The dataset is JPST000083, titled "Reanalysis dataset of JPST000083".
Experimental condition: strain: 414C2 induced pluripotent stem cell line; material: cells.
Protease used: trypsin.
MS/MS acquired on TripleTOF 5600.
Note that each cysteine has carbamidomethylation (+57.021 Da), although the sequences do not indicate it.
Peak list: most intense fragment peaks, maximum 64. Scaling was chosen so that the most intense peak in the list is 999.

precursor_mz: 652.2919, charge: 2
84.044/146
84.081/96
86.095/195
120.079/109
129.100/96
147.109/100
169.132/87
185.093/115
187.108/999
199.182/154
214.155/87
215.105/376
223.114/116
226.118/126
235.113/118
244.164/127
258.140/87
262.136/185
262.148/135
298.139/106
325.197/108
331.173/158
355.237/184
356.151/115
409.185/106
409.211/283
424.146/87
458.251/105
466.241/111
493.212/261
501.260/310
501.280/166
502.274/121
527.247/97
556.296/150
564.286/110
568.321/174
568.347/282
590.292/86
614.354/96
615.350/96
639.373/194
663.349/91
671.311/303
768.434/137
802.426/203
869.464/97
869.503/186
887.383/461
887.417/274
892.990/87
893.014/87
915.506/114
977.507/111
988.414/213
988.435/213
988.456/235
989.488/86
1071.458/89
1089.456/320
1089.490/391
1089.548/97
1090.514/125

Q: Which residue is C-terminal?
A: The residue is lysine (K).

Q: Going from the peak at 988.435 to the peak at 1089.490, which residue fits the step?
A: Here the gap is 101.055, a match for threonine (T) with its residue mass of 101.048.

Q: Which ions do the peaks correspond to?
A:
  262.136 y2
  409.211 y3
  671.311 y5
  887.383 y7
  988.435 y8
  1089.490 y9
  215.105 b2
  1071.458 y9-H2O
  298.139 b3-H2O
  187.108 a2
  84.081 immonium K-NH3
  120.079 immonium F

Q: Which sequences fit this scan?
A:
1. DVTTSEDFFDK	0.99

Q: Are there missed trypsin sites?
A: None.

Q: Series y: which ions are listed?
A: y2, y3, y5, y7, y8 and y9.

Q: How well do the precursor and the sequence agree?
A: The error is +5.9 ppm, given a calculated m/z of 652.2881.